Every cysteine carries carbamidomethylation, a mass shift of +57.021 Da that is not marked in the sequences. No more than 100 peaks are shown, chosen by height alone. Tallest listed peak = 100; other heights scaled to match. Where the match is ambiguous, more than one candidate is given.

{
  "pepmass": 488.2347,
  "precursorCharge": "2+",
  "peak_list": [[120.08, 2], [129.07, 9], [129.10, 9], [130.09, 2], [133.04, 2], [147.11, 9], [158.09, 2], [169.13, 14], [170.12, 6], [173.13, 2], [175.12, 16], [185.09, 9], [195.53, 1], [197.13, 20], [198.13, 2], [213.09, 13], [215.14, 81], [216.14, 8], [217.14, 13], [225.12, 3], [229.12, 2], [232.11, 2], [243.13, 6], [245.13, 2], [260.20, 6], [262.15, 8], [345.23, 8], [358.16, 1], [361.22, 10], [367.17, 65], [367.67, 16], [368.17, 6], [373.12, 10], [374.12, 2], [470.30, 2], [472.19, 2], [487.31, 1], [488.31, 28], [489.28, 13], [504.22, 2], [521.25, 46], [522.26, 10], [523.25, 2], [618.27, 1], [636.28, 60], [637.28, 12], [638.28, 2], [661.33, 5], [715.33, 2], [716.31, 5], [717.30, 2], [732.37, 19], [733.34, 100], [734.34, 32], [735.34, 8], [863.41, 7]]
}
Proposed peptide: EIPDCVSR (99%)
Modifications: only the fixed ones; Formula: C39H66N12O15S; Error: +5.9 ppm; Share of listed intensity explained: 74%; Backbone bonds with an ion: 6 of 7; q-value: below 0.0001; Observed mass: 974.455 Da
Peak assignments: [(175.12, "y1"), (262.15, "y2"), (361.22, "y3"), (521.25, "y4"), (636.28, "y5"), (733.34, "y6"), (367.17, "y6^2+"), (243.13, "b2"), (158.09, "y1-NH3"), (504.22, "y4-NH3"), (618.27, "y5-H2O"), (716.31, "y6-NH3"), (358.16, "y6-H2O^2+"), (225.12, "b2-H2O"), (215.14, "a2"), (185.09, "int. PD-CO"), (213.09, "int. PD"), (373.12, "int. PDC"), (472.19, "int. PDCV"), (133.04, "C(cam) immonium"), (216.14, "a2 isotope"), (367.67, "y6^2+ isotope"), (368.17, "y6^2+ 2nd isotope"), (374.12, "int. PDC isotope"), (522.26, "y4 isotope"), (637.28, "y5 isotope"), (734.34, "y6 isotope"), (735.34, "y6 2nd isotope")]

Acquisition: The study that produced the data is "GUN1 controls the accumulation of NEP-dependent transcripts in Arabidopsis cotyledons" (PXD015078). The biological source of the sample is Arabidopsis thaliana. Experimental condition: strain: Col-0; genotype: wild type; material: seedlings (cotyledons); treatment: lincomycin; time: 6 days after sowing; extract: soluble protein fraction. The proteins underwent trypsin digestion. The peptides were measured on Q Exactive.